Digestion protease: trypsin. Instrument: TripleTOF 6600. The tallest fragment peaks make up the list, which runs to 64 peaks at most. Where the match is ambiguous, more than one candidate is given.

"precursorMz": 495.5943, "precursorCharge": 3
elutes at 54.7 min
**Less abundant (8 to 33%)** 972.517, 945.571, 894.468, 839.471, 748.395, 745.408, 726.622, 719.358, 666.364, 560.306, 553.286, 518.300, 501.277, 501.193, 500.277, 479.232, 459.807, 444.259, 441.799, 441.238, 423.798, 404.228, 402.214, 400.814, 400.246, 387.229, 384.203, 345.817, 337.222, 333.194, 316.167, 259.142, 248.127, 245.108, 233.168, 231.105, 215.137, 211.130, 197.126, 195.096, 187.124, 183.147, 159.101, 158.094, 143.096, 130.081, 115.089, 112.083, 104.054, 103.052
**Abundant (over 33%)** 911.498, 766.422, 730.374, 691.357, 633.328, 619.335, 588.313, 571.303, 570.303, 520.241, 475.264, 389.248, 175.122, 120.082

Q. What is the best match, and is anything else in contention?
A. RASSVSMFTEITR - 0.90

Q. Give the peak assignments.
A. imm. M = 104.054, imm. F = 120.082, b3(2+) = 158.094, y1 = 175.122, y2-NH3 = 259.142, b4-H2O = 384.203, y3 = 389.248, b4 = 402.214, y4-H2O = 500.277, b5 = 501.277, y4 = 518.300, b6-H2O = 570.303, b6 = 588.313, y5 = 619.335, b7 = 719.358, y6-H2O = 748.395, y6 = 766.422